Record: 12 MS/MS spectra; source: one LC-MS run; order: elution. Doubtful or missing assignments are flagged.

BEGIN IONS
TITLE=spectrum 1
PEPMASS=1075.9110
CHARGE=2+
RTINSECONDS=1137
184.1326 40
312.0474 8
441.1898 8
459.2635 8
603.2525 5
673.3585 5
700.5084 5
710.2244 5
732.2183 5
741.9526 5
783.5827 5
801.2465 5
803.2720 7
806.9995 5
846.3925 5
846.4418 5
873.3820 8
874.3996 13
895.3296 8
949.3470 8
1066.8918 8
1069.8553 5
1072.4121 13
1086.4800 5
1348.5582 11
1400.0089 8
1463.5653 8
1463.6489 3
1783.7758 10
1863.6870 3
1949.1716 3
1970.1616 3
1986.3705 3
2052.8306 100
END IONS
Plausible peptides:
1. S(+79.97)NRYSDEDEEEEEVAGGR	55%
2. SNRYS(+79.97)DEDEEEEEVAGGR	35%
Observed mass: 2149.807 Da
Peak labels for the leading candidate:
459.26,y5
846.39,y8
1348.56,y12
1463.57,y13
803.27,b6
1086.48,y10-H2O
949.35,b8-H3PO4
1066.89,p-H2O²⁺

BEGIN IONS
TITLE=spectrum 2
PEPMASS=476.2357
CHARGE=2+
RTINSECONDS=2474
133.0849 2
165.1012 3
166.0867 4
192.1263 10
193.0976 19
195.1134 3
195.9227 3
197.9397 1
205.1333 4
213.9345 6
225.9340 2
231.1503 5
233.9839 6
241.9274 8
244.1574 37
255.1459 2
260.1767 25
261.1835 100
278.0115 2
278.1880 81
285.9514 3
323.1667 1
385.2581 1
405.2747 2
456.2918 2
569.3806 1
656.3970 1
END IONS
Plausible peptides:
1. T(+79.97)NSLALPR	80%
2. TNS(+79.97)LALPR	10%
Observed mass: 950.457 Da
Peak labels for the leading candidate:
385.26,y3
456.29,y4
569.38,y5
656.40,y6
255.15,y2-NH3

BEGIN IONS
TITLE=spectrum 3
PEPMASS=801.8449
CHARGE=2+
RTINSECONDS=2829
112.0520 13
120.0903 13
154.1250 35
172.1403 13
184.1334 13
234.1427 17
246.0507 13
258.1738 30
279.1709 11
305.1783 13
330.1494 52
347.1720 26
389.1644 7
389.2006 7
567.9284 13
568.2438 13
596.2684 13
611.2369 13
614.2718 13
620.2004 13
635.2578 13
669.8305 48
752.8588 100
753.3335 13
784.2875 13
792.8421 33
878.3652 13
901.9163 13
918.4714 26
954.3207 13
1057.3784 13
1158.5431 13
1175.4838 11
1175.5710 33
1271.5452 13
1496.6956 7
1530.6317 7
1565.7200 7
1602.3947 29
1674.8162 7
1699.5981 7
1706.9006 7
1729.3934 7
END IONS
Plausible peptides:
1. S(+79.97)PYQEHTDFLASK	90%
Observed mass: 1601.675 Da
Peak labels:
234.14,y2
305.18,y3
918.47,y8
1175.57,y10
669.83,y11²⁺
1158.54,y10-NH3
330.15,b3-H3PO4
1271.55,b11-H3PO4
752.86,p-H3PO4²⁺
792.84,p-H2O²⁺

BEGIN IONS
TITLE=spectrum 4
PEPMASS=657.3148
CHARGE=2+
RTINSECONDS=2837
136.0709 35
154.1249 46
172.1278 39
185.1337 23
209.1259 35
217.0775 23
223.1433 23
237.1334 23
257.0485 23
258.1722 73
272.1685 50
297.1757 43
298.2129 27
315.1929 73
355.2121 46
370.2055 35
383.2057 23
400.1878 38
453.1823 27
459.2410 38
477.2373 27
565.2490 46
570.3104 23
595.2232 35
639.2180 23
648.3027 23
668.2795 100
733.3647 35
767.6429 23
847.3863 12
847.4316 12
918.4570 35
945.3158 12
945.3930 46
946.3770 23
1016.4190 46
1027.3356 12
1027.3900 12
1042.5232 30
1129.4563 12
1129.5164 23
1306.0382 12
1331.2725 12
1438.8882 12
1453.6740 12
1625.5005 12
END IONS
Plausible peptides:
1. ALLANYSQT(+79.97)PR	98%
Observed mass: 1312.615 Da
Peak labels:
272.17,y2
453.18,y3
668.28,y5
945.39,y7
1016.42,y8
1129.52,y9
565.25,y9²⁺
298.21,b3
355.21,y3-H3PO4
570.31,y5-H3PO4
733.36,y6-H3PO4
918.46,y8-H3PO4
648.30,p-H2O²⁺

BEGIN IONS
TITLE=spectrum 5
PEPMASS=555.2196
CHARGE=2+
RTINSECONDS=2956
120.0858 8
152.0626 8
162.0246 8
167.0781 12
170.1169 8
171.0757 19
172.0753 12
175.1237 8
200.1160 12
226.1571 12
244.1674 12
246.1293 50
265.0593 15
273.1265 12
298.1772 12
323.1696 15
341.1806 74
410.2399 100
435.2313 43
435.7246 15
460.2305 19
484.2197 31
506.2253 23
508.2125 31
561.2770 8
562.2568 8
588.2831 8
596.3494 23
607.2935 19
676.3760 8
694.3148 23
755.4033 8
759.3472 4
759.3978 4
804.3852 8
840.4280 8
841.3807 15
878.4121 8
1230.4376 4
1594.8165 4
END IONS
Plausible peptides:
1. T(+79.97)SFSVPS(+79.97)PK	60%
2. TS(+79.97)FSVPS(+79.97)PK	40%
Observed mass: 1108.425 Da
Peak labels for the leading candidate:
244.17,y2
508.21,y4
607.29,y5
694.31,y6
841.38,y7
410.24,y4-H3PO4
596.35,y6-H3PO4
171.08,b2-H3PO4
506.23,p-H3PO4²⁺

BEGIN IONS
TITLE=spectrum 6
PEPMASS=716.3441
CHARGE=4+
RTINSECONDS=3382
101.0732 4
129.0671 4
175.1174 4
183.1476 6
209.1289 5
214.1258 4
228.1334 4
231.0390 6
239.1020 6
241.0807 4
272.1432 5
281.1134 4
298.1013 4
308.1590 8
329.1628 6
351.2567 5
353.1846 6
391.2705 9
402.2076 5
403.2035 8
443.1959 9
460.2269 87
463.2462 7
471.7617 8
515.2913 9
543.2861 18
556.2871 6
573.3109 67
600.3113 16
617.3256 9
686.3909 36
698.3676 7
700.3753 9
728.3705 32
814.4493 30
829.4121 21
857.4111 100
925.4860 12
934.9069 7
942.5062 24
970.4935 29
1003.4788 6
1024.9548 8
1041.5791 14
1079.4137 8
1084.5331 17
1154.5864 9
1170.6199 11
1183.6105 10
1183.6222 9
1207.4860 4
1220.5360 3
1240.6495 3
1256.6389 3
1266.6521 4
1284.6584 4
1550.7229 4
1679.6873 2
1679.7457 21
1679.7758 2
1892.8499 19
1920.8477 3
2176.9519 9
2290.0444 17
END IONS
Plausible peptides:
1. EDVVKGSVKVS(+79.97)DFEFLSSENVSPQR	70%
2. EDVVKGSVKVSDFEFLS(+79.97)SENVSPQR	10%
3. EDVVKGSVKVSDFEFLSS(+79.97)ENVSPQR	5%
From protein: At3g05980 (At3g05980, Q9SFG2)
Residues: 41-65
Protein's organism: Arabidopsis thaliana
Observed mass: 2861.347 Da
Peak labels for the leading candidate:
175.12,y1
700.38,y6
829.41,y7
1003.48,y9
1920.85,y16
1024.95,y17²⁺
942.51,b9
471.76,b9²⁺
1041.58,b10
925.49,b9-NH3
463.25,b9-NH3²⁺

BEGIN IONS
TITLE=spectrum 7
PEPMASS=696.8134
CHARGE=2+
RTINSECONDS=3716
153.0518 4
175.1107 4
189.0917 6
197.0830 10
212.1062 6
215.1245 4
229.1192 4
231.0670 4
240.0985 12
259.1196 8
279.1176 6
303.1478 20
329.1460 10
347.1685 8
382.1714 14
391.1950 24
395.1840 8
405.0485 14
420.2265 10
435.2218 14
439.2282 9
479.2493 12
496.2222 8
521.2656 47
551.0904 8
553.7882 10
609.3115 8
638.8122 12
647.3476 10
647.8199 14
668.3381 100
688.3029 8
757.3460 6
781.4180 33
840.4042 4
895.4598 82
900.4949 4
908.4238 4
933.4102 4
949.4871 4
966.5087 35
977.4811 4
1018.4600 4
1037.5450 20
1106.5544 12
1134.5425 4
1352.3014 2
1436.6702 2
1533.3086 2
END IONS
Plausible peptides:
1. TSS(+79.97)AANLFTGSTR	98%
Observed mass: 1391.612 Da
Peak labels:
420.23,y4
521.27,y5
668.34,y6
781.42,y7
895.46,y8
966.51,y9
1037.55,y10
439.23,y8-H2O²⁺
949.49,y9-NH3
1106.55,y11-H3PO4
553.79,y11-H3PO4²⁺
329.15,b4-H3PO4
647.82,p-H3PO4²⁺
688.30,p-NH3²⁺

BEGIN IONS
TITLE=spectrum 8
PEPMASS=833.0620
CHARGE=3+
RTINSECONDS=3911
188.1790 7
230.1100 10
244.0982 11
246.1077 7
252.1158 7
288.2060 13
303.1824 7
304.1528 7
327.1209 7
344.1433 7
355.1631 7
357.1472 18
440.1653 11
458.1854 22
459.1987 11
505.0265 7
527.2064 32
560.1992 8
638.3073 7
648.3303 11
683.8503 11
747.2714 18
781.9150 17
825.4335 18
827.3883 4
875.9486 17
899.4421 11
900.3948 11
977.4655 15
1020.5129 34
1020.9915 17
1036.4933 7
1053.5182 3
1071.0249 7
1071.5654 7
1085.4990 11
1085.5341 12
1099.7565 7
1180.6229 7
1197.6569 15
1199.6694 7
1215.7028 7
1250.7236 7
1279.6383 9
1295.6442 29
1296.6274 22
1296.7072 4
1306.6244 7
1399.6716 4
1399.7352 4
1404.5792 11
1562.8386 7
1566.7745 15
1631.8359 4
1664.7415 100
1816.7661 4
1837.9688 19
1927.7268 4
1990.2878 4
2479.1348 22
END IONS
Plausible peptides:
1. (+42.01)-ADQTSDSTSPVAPLSVSS(+79.97)PTATKK	50%
2. (+42.01)-ADQTSDSTSPVAPLSVS(+79.97)SPTATKK	15%
3. (+42.01)-ADQTSDSTSPVAPLS(+79.97)VSSPTATKK	10%
4. (+42.01)-ADQTSDSTSPVAPLSVSSPTAT(+79.97)KK	10%
Observed mass: 2496.164 Da
Peak labels for the leading candidate:
1085.53,y10
1295.64,y12
648.33,y12²⁺
683.85,y13²⁺
1562.84,y15
781.92,y15²⁺
825.43,y16²⁺
875.95,y17²⁺
1020.51,y20²⁺
1071.02,y21²⁺
357.15,b3
458.19,b4
747.27,b7
1631.84,y16-H2O
527.21,b5-H2O
827.39,p-NH3³⁺

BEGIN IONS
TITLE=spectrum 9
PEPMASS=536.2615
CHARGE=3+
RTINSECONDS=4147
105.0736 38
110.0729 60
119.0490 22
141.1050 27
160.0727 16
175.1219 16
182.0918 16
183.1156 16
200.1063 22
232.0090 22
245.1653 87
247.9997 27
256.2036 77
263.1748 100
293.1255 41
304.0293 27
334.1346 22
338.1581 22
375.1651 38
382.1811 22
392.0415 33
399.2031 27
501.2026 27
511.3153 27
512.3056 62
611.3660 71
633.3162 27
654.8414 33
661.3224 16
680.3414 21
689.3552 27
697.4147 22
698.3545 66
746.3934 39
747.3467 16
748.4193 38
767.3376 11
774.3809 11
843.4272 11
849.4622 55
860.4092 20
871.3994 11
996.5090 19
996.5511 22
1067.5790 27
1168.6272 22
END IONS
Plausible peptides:
1. ISS(+79.97)ATAFTHVLHSR	70%
2. IS(+79.97)SATAFTHVLHSR	20%
3. ISSAT(+79.97)AFTHVLHSR	5%
Observed mass: 1605.763 Da
Peak labels for the leading candidate:
175.12,y1
399.20,y3
200.11,y3²⁺
611.37,y5
748.42,y6
849.46,y7
996.55,y8
1067.58,y9
1168.63,y10
747.35,y13²⁺
382.18,y3-NH3
654.84,y12-H3PO4²⁺
698.35,y13-H3PO4²⁺
183.12,b2-H2O
110.07,imm. H

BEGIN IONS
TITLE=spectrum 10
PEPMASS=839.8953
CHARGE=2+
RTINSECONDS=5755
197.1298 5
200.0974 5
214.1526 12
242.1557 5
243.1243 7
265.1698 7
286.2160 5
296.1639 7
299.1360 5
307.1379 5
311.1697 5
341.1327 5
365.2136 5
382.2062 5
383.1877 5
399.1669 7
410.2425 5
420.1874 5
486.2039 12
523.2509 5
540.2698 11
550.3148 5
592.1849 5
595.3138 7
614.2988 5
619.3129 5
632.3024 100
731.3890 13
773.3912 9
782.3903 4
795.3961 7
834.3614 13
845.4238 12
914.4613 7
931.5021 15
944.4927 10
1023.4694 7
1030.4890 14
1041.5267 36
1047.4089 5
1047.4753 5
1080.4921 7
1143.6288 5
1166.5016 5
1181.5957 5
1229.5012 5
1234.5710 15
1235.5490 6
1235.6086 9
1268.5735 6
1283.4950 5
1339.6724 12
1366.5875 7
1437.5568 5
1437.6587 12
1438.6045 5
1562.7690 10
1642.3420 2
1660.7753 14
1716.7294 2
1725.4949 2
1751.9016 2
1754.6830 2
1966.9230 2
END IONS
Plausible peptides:
1. QLASS(+79.97)APVNVPDWSK	90%
2. QLAS(+79.97)SAPVNVPDWSK	5%
Observed mass: 1677.776 Da
Peak labels for the leading candidate:
632.30,y5
845.42,y7
944.49,y8
1041.53,y9
1366.59,y12
1437.66,y13
834.36,b8
1047.48,b10
614.30,y5-H2O
1181.60,y11-H3PO4
1339.67,y13-H3PO4
296.16,b3-NH3
382.21,b4-H2O
383.19,b4-NH3
540.27,b6-H3PO4
214.15,a2
311.17,PVN internal
399.17,PDW internal

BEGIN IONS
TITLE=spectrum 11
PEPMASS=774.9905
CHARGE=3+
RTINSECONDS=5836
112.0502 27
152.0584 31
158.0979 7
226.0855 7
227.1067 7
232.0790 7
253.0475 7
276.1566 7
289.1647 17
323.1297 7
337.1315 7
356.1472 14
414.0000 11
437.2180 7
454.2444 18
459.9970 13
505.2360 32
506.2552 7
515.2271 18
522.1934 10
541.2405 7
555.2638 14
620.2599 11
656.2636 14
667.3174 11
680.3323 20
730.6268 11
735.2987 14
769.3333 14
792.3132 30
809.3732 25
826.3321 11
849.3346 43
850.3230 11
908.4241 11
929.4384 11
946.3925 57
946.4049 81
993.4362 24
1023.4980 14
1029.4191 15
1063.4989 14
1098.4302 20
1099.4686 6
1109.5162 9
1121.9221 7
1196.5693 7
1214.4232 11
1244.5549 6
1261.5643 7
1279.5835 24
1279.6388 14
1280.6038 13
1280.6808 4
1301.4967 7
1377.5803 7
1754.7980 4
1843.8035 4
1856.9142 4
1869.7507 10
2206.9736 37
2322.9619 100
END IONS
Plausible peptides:
1. KNPNPEEVNSST(+79.97)PGGDDSENR	90%
2. KNPNPEEVNSS(+79.97)TPGGDDSENR	10%
Observed mass: 2321.950 Da
Peak labels for the leading candidate:
289.16,y2
505.24,y4
620.26,y5
735.30,y6
792.31,y7
849.33,y8
946.39,y9
1214.42,y11
1869.75,y17
454.24,b4
680.33,b6
809.37,b7
1109.52,b10
555.26,b10²⁺
1196.57,b11
1377.58,b12
1029.42,y10-H3PO4
437.22,b4-NH3
1279.58,b12-H3PO4
2322.96,p
356.15,PEE internal

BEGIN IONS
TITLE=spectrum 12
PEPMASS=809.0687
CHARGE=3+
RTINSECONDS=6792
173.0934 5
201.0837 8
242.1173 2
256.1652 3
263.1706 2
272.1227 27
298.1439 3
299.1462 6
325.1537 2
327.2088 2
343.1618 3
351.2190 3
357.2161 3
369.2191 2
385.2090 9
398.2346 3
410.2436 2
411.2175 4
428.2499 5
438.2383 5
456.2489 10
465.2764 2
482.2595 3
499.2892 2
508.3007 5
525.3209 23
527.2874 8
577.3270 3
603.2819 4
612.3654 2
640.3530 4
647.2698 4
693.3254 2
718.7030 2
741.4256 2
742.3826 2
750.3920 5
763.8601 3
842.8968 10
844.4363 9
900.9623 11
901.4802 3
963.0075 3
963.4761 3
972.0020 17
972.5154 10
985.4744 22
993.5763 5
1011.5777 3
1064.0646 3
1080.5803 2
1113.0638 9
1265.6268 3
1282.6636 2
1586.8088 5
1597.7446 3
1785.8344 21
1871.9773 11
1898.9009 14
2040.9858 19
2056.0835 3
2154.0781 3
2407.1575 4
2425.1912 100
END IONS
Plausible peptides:
1. AEALAALTSAFNSS(+79.97)PSSKSPPRR	65%
2. AEALAALTSAFNSSPSS(+79.97)KSPPRR	10%
3. AEALAALTSAFNSSPS(+79.97)SKSPPRR	5%
4. AEALAALTSAFNS(+79.97)SPSSKSPPRR	5%
Observed mass: 2424.184 Da
Peak labels for the leading candidate:
525.32,y4
263.17,y4²⁺
612.37,y5
1011.58,y9
763.86,y13²⁺
1597.74,y14
842.90,y15²⁺
1785.83,y16
1898.90,y17
985.47,y18²⁺
2040.99,y19
2154.08,y20
1113.06,y21²⁺
201.08,b2
272.12,b3
385.21,b4
456.25,b5
527.29,b6
741.43,b8
508.30,y4-NH3
993.58,y9-H2O
1080.58,y10-H3PO4
750.39,y14-H3PO4²⁺
1586.81,y15-H3PO4
844.44,y16-H3PO4²⁺
900.96,y17-H3PO4²⁺
1871.98,y18-H3PO4
972.00,y19-H3PO4²⁺
2056.08,y20-H3PO4
1064.06,y21-H3PO4²⁺
438.24,b5-H2O
173.09,a2
357.22,a4
428.25,a5
499.29,a6
2425.19,p
256.17,ALA internal
410.24,KSPP internal

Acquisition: The sample originates from Arabidopsis thaliana. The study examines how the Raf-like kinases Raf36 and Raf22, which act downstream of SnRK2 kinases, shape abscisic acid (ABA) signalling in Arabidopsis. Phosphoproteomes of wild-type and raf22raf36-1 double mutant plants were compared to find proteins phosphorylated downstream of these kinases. Proteins were cut into peptides with trypsin. Spectrometer: TripleTOF 5600.